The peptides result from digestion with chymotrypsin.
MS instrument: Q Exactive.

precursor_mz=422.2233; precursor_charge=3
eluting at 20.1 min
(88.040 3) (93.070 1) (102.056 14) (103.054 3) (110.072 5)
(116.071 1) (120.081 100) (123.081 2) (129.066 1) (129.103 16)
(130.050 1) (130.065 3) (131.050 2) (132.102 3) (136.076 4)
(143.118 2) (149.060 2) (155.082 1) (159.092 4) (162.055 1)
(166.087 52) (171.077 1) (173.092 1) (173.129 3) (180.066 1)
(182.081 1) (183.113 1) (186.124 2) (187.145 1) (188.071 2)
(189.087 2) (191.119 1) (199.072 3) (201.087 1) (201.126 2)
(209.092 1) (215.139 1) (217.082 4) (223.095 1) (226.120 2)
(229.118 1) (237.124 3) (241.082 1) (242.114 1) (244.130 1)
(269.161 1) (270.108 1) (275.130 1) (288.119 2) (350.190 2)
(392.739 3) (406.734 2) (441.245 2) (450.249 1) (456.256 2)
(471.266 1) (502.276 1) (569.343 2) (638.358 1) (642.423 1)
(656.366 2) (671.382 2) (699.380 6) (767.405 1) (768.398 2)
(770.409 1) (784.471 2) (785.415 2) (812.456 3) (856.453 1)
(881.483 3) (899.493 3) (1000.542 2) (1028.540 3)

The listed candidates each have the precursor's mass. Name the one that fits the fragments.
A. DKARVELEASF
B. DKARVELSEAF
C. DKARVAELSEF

Candidate B, DKARVELSEAF.

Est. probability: 0.98
Identified fragments: 88.040 a1, 102.056 imm. E, 120.081 imm. F, 166.087 y1, 173.092 internal EA-CO, 189.087 internal SE-CO, 199.072 internal SE-H2O, 201.087 internal EA, 217.082 internal SE, 226.120 b2-H2O, 229.118 internal VE, 237.124 y2, 244.130 b2, 270.108 internal SEA-H2O, 288.119 internal SEA, 350.190 b6^2+, 406.734 b7^2+, 441.245 b8-H2O^2+, 450.249 b8^2+, 456.256 internal ARVE, 471.266 b4, 671.382 a6, 699.380 b6, 784.471 a7, 812.456 b7, 881.483 b8-H2O, 899.493 b8, 1000.542 a9, 1028.540 b9